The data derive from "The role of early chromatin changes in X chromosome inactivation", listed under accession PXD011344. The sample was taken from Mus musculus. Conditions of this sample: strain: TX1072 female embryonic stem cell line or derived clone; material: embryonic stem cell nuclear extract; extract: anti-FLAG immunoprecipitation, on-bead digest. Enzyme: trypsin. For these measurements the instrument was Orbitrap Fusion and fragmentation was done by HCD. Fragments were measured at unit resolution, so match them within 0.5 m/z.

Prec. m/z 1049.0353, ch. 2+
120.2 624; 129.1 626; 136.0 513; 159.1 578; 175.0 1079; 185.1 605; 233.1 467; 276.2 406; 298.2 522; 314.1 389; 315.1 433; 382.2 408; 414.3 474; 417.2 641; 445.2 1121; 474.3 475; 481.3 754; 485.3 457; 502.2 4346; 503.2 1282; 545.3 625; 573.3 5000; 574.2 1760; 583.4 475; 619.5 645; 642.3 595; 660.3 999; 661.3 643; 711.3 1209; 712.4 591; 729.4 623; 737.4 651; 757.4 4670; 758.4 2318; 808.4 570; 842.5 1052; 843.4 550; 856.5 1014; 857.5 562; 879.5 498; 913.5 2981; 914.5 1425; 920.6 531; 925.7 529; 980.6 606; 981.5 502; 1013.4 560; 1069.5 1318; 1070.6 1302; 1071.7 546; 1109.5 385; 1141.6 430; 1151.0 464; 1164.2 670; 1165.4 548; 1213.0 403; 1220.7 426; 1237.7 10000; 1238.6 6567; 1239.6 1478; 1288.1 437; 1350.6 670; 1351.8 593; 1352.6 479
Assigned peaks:
120.2: imm F
175.0: y1
298.2: b3
417.2: a4
445.2: b4
474.3: a5
485.3: b5-NH3
502.2: b5
503.2: b5 13C
545.3: a6
573.3: b6
574.2: b6 13C
619.5: y12^2
660.3: y5 or b7
729.4: b8-H2O
757.4: y6
758.4: y6 13C
842.5: b9-H2O
856.5: y7
857.5: y7 13C
913.5: y8
914.5: y8 13C
1069.5: y10
1220.7: y12-NH3
1237.7: y12
1238.6: y12 13C
Peptide: [Gln->pyro-Glu]-QSVFGASSLPAGVGVPEQLDR (99%)
Modified residues: cyclisation to pyroglutamate on the N-terminus
Monoisotopic mass: 2096.0538 Da
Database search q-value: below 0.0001